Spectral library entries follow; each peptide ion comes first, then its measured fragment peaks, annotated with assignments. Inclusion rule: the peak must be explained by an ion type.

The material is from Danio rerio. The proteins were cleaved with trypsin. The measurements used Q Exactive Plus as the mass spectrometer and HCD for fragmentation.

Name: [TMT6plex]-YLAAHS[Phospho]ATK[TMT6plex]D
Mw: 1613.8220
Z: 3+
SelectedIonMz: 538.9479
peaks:
110.071|84 <imm H>
230.169|22 <whole tag>
393.228|14 <b1>
427.738|27 <b6-H3PO4++>
435.235|15 <y6-H3PO4++>
463.256|8 <b7-H3PO4++>
470.753|3 <y7-H3PO4++>
476.726|4 <b6++>
484.222|5 <y6++>
491.301|12 <y2>
506.286|100 <precursor-H3PO4+++>
513.781|2 <b8-H3PO4++>
532.941|3 <precursor-H2O+++>
533.277|4 <precursor-H2O+++ isotope>
553.762|3 <b8-H2O++>
577.352|31 <b3>
592.347|17 <y3>
620.393|4 <a4>
648.388|55 <b4>
663.383|14 <y4>
732.405|27 <y5-H3PO4>
830.380|3 <y5>
$$$$
Conf.: 99%